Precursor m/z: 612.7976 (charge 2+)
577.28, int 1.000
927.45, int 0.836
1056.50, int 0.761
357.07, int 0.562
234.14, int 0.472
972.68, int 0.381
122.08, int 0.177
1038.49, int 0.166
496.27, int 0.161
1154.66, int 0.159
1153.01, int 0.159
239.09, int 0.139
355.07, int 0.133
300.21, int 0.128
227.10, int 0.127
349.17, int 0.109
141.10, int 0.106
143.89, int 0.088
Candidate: APEGFNFLDSK
ID confidence: secure
Mods: none; Formula: C56H81N13O18; Mass error: -1.3 ppm; Matched intensity: 63%; Bonds covered: 5 of 10; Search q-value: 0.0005; Protein: Pyruvate-flavodoxin oxidoreductase 4 (SS50377_12070, K7R8N0); Precursor neutral mass: 1223.581 Da; Stretches of unproven order: G4-L8, S10-K11
Marked peaks: 577.28 = y(10)++; 927.45 = y(8); 1056.50 = y(9); 234.14 = y(2); 1038.49 = y(9)-H2O; 227.10 = int(PE); 349.17 = y(3); 141.10 = a(2)

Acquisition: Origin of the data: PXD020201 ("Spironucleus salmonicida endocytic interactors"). The sample was sourced from Spironucleus salmonicida. Recorded for this sample: extract: native anti-HA co-immunoprecipitation eluate. The proteins had been digested by trypsin. The instrument in this experiment was Orbitrap Fusion Lumos.